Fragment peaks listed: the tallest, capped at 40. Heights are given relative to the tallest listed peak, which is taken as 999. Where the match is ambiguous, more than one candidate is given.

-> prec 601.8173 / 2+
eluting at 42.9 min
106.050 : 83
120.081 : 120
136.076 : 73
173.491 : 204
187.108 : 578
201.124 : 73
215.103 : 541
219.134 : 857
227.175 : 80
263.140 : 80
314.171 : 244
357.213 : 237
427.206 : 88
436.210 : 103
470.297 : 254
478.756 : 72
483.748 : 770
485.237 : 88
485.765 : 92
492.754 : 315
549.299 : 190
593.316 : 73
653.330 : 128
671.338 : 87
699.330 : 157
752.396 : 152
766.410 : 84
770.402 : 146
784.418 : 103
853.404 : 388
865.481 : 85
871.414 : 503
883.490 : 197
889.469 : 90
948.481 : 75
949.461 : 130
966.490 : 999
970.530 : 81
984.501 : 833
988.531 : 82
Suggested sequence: DVVGNDVATILS
Estimated confidence: 99%
Calculated monoisotopic mass: 1201.6190 Da
Error: +0.8 ppm
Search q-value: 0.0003
Annotated peaks:
- y1 +S, 106.050
- y2 +L, 219.134
- y9, 889.469
- y10 +V, 988.531
- b2 +DV, 215.103
- b3 +V, 314.171
- b5 +GN, 485.237
- b7 +DV, 699.330
- b9 +AT, 871.414
- b10 +I, 984.501
- y2-H2O, 201.124
- y10-H2O, 970.530
- b9-H2O, 853.404
- b10-H2O, 966.490
- a2, 187.108
- a7, 671.338
- internal-IL, 227.175

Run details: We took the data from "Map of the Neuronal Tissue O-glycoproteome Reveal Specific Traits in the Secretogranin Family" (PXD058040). Sampled organism(s): Homo sapiens. Recorded for this sample: strain: SH-SY5Y; material: conditioned culture medium (secretome); genotype: wild type; medium: serum-free RPMI. The digest was prepared with trypsin. Tandem mass spectra were obtained on Orbitrap Fusion by means of HCD fragmentation.